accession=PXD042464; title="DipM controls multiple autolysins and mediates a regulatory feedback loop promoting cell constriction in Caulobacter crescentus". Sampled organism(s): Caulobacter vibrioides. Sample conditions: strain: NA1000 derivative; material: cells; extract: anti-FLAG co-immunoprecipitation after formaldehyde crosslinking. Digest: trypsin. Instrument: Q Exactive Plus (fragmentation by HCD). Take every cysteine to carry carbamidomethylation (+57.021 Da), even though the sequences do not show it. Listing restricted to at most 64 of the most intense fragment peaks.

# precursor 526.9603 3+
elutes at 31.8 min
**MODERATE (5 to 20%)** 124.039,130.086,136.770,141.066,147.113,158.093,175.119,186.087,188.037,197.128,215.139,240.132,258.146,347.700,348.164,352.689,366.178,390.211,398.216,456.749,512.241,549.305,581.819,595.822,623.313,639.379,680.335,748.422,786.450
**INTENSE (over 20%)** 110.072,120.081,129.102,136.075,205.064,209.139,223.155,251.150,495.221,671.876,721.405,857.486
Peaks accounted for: 110.072 is imm. H; 120.081 is imm. F; 129.102 is y1-H2O; 130.086 is y1-NH3; 147.113 is y1; 223.155 is a2; 251.150 is b2; 258.146 is y2-H2O; 348.164 is b3-H2O; 352.689 is b6-H2O++; 366.178 is b3; 398.216 is int. FLH; 495.221 is b4; 595.822 is b10++; 623.313 is b5; 639.379 is y5; 721.405 is y12++; 786.450 is y6; 857.486 is y7
ID: HLDEKVAFLHLEK
Estimated confidence: 99%
Mods: none
Monoisotopic mass: 1577.8566 Da
Intensity explained: 62%
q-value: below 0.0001
Organism: Caulobacter vibrioides
Observed mass: 1577.859 Da
Residues whose order the peaks leave open: L9-H10, L11-E12